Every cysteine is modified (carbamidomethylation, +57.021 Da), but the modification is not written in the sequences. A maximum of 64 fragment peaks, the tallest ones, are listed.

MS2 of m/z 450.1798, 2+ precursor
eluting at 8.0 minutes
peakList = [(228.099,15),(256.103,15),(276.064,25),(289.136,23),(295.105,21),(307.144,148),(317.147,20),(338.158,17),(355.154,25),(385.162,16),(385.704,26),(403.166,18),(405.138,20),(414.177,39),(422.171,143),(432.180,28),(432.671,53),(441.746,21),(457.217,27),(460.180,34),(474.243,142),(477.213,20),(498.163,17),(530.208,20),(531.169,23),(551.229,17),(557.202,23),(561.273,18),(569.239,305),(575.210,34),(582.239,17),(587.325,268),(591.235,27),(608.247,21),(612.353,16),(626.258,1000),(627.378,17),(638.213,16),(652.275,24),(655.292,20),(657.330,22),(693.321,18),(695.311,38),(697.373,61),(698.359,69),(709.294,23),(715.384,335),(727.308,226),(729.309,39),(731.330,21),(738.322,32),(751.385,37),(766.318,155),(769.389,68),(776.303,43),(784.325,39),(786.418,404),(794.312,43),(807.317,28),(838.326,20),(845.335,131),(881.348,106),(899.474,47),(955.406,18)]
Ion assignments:
276.064 → internal DC
307.144 → y2
355.154 → y6-H2O 2+
422.171 → y3
460.180 → b5-H2O
551.229 → y4-H2O
569.239 → y4
575.210 → b6-H2O
608.247 → y5-H2O
626.258 → y5
709.294 → y6-H2O
727.308 → y6
766.318 → y7-H2O
784.325 → y7
Leading candidate: DGTGFDCK
Assignment confidence: confident
Next best: none close
Modifications: only the fixed ones
Precursor mass error: -4.5 ppm
Intensity explained: 46%
Bond coverage: 6 of 7
Taxon: Mus musculus
Neutral mass: 898.345 Da
Probable second peptide in the scan: IAQLQNGR [z=2] - y4 474.243, y5 587.325, y6 715.384, y7 786.418

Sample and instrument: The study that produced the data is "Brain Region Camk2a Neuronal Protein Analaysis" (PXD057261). Sampled organism(s): Mus musculus. Sample conditions: extract: BONCAT-labelled protein enrichment (DBCO beads). Protease used: trypsin. Data acquired on timsTOF Pro.